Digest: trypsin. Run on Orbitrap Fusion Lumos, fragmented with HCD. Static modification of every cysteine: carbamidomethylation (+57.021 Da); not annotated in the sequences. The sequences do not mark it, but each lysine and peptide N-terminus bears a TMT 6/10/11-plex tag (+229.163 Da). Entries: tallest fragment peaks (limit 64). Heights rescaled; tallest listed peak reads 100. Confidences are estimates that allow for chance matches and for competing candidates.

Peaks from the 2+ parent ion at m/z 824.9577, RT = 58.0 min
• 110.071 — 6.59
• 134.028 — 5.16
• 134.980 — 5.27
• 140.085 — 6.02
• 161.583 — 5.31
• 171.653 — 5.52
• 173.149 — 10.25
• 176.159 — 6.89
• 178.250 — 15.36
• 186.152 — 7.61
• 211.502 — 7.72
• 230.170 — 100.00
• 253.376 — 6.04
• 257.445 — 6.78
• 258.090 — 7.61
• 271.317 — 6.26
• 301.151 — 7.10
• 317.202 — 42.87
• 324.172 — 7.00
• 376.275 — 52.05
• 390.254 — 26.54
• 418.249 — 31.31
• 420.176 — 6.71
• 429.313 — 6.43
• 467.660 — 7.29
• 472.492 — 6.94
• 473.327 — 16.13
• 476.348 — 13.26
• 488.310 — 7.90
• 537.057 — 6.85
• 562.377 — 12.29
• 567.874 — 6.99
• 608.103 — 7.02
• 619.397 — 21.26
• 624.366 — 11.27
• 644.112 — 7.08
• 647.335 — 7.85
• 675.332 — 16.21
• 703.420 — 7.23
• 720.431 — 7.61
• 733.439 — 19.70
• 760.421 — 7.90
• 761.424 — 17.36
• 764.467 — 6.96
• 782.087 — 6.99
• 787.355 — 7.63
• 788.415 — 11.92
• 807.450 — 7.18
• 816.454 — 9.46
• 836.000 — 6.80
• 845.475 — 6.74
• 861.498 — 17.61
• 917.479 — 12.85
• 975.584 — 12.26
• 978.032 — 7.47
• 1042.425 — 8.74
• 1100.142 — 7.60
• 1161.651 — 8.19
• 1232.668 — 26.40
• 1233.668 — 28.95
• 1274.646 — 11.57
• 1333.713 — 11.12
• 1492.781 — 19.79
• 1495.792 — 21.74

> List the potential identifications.
STPCIQNGSVK
Assignment confidence: confident, 99%

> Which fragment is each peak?
230.170 intact tag | 376.275 y1 | 317.202 b1 | 418.249 b2 | 390.254 a2 | 619.397 y4 | 733.439 y5 | 861.498 y6 | 675.332 b4 | 562.377 y3 | 788.415 b5 | 760.421 a5 | 647.335 a4

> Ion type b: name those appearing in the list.
b1, b2, b4 and b5.